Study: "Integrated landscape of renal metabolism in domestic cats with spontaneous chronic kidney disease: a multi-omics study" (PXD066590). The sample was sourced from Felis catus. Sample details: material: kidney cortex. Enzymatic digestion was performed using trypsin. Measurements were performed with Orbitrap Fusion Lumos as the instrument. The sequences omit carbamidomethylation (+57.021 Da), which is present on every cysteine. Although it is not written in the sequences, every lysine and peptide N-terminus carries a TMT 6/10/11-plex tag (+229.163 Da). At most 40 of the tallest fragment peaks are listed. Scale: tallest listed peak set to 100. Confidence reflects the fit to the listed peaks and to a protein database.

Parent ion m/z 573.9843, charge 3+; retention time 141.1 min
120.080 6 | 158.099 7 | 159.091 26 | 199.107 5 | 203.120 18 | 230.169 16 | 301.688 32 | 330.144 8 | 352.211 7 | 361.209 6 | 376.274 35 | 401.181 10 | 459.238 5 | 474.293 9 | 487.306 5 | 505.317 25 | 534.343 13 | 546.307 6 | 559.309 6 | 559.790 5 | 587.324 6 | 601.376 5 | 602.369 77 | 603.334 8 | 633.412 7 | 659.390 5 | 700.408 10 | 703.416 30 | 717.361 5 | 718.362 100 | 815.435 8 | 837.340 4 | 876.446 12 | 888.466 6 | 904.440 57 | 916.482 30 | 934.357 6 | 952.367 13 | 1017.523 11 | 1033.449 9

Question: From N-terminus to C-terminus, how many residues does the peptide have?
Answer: The peptide is 10 residues long.

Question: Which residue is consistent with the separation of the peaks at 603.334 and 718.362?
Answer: A residue mass of 115.027, that of aspartate (D), matches the observed gap of 115.028.

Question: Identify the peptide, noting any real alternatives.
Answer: MLEDWITPEK
Chance of being right: 99%

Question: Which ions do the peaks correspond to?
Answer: 159.091 -> immonium W; 199.107 -> int. TP; 230.169 -> cleaved tag; 301.688 -> y3²⁺; 352.211 -> y4²⁺; 361.209 -> b1; 376.274 -> y1; 474.293 -> b2; 487.306 -> y2-H2O; 505.317 -> y2; 559.309 -> y7²⁺; 602.369 -> y3; 603.334 -> b3; 703.416 -> y4; 718.362 -> b4; 876.446 -> a5; 904.440 -> b5; 1017.523 -> b6

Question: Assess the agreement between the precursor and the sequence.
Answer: A theoretical m/z of 573.9846 puts the error at -0.5 ppm.